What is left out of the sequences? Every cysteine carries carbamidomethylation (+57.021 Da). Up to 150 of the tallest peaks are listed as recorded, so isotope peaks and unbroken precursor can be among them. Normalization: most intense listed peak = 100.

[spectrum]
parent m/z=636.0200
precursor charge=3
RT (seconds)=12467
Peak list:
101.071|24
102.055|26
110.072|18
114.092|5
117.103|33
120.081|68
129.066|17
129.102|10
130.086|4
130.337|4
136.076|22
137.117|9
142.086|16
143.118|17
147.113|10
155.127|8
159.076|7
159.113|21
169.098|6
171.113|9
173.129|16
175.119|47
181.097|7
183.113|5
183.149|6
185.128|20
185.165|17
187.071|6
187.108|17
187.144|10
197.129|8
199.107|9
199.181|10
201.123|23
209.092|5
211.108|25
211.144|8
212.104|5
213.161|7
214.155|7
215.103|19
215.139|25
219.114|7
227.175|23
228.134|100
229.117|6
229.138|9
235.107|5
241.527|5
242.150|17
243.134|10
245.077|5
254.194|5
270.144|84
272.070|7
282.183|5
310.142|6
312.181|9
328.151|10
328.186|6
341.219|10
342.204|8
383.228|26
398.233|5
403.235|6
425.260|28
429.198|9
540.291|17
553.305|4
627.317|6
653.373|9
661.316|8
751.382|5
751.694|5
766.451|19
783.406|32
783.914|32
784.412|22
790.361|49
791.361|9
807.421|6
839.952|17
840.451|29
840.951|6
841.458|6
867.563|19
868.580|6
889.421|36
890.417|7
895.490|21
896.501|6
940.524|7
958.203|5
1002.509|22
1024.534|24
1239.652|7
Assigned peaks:
mz,ion
228.134,b2
175.119,y1
783.914,y13++ isotope
783.406,y13++
840.451,y14++ isotope
425.260,y3
102.055,Imm-E
211.108,b2-NH3
1024.534,y8
101.071,Imm-Q
784.412,y13++ 2nd isotope
895.490,y7
766.451,y6
110.072,Imm-H
540.291,y4
839.952,y14++
328.151,int PTE
341.219,b3
653.373,y5
429.198,int PTET
229.138,b2 isotope
312.181,y2
342.204,int LLD
840.951,y14++ 2nd isotope
841.458,y14++ 3rd isotope
310.142,int PTE-H2O
896.501,y7 isotope
Sequences that fit:
1. VQLPTETLQ[Deamidated]ELLDLHR [very strong]
PTMs: deamidation on Q9; Share of listed intensity explained: 38%; Neutral mass: 1905.038 Da; Order taken from the database: V1-Q2, P4-L8

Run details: This sample is of Homo sapiens origin. The sample: material: formalin-fixed paraffin-embedded tumor tissue; clinical group: diffuse large B-cell lymphoma; mixed: patient tumor and super-SILAC cell line standard; extract: tryptic peptides, strong anion exchange fractionation. The peptides result from digestion with trypsin. The data were collected using HCD fragmentation.